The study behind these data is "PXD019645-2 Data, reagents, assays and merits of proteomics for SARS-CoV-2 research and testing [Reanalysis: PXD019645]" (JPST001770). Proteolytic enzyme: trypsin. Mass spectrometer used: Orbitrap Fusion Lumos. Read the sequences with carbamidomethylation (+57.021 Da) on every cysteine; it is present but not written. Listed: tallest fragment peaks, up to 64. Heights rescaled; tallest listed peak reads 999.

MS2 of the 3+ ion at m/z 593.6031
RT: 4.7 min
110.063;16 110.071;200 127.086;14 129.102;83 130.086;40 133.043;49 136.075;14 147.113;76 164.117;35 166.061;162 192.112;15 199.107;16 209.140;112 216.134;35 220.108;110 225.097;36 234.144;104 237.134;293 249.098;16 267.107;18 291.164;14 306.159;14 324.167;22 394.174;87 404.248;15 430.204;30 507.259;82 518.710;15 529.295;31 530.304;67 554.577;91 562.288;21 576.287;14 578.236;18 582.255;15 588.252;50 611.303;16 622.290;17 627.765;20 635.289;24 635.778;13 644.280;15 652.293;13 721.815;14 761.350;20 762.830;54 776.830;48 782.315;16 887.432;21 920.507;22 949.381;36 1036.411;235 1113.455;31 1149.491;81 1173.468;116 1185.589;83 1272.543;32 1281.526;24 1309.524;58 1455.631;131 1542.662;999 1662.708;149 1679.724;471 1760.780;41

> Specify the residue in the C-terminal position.
Lysine, written K.

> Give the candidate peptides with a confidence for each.
VHSGERPYACDLCSK
Estimated probability: 99%

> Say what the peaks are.
y13 (1542.662); y14 (1679.724); b2 (237.134); imm. H (110.071); y14-NH3 (1662.708); y12 (1455.631); a2 (209.140); y2 (234.144); y3 (394.174); y1-H2O (129.102); y4 (507.259); y1 (147.113); y13-H2O²⁺ (762.830); imm. C(cam) (133.043); y1-NH3 (130.086); int(HS) (225.097); y2-H2O (216.134); b11 (1272.543); int(SGER) (430.204); y10²⁺ (635.289); b3 (324.167); b11-H2O²⁺ (627.765); y5 (622.290); y6 (782.315); b3-H2O (306.159); imm. Y (136.075)

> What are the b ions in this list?
b2, b3 and b11.

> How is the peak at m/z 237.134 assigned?
m/z 237.134 is due to b2, that is, the first 2 residues (VH), charge 1+.

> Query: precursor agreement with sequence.
Calculated m/z 593.6031 implies an error of -0.1 ppm.